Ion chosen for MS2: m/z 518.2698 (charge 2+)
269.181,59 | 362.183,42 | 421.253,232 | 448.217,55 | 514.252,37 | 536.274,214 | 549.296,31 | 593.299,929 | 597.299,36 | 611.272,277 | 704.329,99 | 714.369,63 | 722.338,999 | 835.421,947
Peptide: SILEGDVFR 99%
Chemical formula: C46H74N12O15 | Precursor mass error: -14.1 ppm | Share of listed intensity explained: 87% | Cleavages seen: 6 of 8 | Precursor neutral mass: 1034.525 Da
Explained peaks:
421.25 → y3
536.27 → y4
593.30 → y5
704.33 → y6-H2O
714.37 → b7
722.34 → y6
835.42 → y7

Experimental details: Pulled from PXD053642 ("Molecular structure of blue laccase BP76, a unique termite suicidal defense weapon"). Organism(s): Neocapritermes taracua. The study determines the structure of the native blue laccase BP76 that termite workers store externally for suicidal colony defence. A single LC-MS/MS run of digested purified protein was used to characterise the modification product of a K189–C292 crosslink and to confirm suspected sequence mutations. Recorded for this sample: material: purified blue laccase BP76 protein; extract: LysC and trypsin digest. Digested with trypsin. The peptides were measured on timsTOF SCP.